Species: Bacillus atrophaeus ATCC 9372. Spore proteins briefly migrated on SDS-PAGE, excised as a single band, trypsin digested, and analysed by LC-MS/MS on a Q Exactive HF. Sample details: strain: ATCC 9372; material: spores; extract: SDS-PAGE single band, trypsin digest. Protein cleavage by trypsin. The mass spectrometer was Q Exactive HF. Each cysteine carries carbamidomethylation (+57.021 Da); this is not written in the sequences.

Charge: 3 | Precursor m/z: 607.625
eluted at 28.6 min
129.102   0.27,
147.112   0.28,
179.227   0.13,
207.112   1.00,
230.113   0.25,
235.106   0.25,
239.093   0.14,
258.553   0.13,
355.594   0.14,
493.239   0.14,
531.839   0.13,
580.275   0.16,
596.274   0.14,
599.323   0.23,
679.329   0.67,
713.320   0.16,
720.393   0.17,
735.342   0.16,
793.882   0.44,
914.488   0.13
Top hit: SFTQAQEDGHKVCSVK, very likely
Molecular formula: C76H121N23O27S
Organism: Bacillus atrophaeus
Neutral mass: 1819.853 Da
Peak identities:
129.102   0.27 = y1-H2O,
147.112   0.28 = y1,
179.227   0.13 = ?,
207.112   1.00 = a2,
230.113   0.25 = internal-TQ,
235.106   0.25 = b2,
239.093   0.14 = ?,
258.553   0.13 = ?,
355.594   0.14 = ?,
493.239   0.14 = y4,
531.839   0.13 = ?,
580.275   0.16 = ?,
596.274   0.14 = ?,
599.323   0.23 = ?,
679.329   0.67 = y12^2,
713.320   0.16 = ?,
720.393   0.17 = ?,
735.342   0.16 = ?,
793.882   0.44 = y14^2,
914.488   0.13 = y8